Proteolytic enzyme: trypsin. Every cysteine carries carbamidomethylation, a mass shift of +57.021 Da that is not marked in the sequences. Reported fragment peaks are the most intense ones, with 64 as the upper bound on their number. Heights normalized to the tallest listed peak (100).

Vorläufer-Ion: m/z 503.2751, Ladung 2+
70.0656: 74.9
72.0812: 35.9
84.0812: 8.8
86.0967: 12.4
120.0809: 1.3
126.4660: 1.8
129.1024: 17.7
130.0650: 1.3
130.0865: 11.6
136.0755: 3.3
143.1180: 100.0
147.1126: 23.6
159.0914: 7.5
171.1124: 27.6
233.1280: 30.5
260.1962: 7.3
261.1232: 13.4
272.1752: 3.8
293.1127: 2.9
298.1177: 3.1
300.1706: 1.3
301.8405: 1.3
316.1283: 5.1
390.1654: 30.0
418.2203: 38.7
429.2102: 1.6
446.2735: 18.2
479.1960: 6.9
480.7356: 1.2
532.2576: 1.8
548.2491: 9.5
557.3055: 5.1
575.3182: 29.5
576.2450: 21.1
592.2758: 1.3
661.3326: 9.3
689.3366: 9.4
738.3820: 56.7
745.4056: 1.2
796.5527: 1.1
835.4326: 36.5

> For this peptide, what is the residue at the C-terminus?
Lysine, K.

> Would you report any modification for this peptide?
No, there is none to report.

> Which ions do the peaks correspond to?
147.1126 (y1), 260.1962 (y2), 446.2735 (y3), 575.3182 (y4), 738.3820 (y5), 835.4326 (y6), 418.2203 (y6 2+), 171.1124 (b2), 129.1024 (y1-H2O), 130.0865 (y1-NH3), 557.3055 (y4-H2O), 143.1180 (a2), 233.1280 (internal PY-CO), 261.1232 (internal PY), 272.1752 (internal WL-CO), 293.1127 (internal YE), 298.1177 (internal EW-H2O), 300.1706 (internal WL), 316.1283 (internal EW), 390.1654 (internal PYE), 429.2102 (internal EWL), 576.2450 (internal PYEW), 592.2758 (internal YEWL), 70.0656 (immonium P), 72.0812 (immonium V), 84.0812 (immonium K-NH3), 86.0967 (immonium L/I), 136.0755 (immonium Y), 159.0914 (immonium W)

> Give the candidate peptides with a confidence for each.
AVPYEWLK 0.99

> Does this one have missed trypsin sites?
Zero missed sites.

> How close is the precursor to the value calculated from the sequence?
From the calculated m/z, 503.2738, an error of +2.5 ppm follows.